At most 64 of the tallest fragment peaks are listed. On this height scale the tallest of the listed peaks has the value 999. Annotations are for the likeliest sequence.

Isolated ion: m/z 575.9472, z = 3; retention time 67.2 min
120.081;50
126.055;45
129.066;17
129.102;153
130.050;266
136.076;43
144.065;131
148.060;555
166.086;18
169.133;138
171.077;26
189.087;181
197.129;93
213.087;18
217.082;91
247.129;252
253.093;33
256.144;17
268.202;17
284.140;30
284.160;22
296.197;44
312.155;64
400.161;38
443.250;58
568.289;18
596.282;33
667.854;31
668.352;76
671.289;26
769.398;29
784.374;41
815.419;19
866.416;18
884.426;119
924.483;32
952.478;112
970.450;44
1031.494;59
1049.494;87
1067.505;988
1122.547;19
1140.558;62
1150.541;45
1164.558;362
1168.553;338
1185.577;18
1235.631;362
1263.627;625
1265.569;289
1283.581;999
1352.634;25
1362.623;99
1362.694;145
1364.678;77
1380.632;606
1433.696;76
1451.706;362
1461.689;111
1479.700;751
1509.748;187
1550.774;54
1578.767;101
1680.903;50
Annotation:
ion	m/z
imm F	120.081
y1-H2O	130.050
y1	148.060
internal PV-CO	169.133
a2	189.087
internal PV	197.129
internal DP	213.087
b2	217.082
y2	247.129
internal HD	253.093
internal PW-CO	256.144
internal PW	284.140
internal PVV	296.197
internal DPV	312.155
internal DFH	400.161
y4	443.250
internal PWLRD	668.352
b6	769.398
internal PWLRDF	815.419
b7-H2O	866.416
b7	884.426
b8	1031.494
a9	1140.558
b9-H2O	1150.541
b9	1168.553
b10-H2O	1265.569
b10	1283.581
a11	1352.634
b11-H2O	1362.623
b11	1380.632
a12	1451.706
b12-H2O	1461.689
b12	1479.700
y12	1509.748
a13	1550.774
b13	1578.767
Leading candidate: DTPWLRDFHDPVVE (firm, 99%)
Calculated monoisotopic mass: 1724.8158 Da
Precursor mass error: +2.3 ppm
Backbone bonds with an ion: 9 of 13
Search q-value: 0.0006
Protein match: CMRF35-like molecule 8 (CD300A, Q9UGN4)
Taxon: Homo sapiens
Residues whose order the peaks leave open: D1-T2, P3-R6

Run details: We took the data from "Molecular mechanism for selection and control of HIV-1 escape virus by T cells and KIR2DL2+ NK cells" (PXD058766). Species in the dataset: Homo sapiens and Human immunodeficiency virus 1. The sample: strain: CD4.221-C*12:02; material: B lymphoblastoid cells; treatment: HIV-1 NL4-3 PolV472A infection; genotype: virus Pol V472A mutant; time: 3 days post infection; extract: HLA class I peptides (W6/32 immunoprecipitation); fraction: even fraction pool. Enzyme field: none; sample not digested. The mass spectrometer was Q Exactive HF.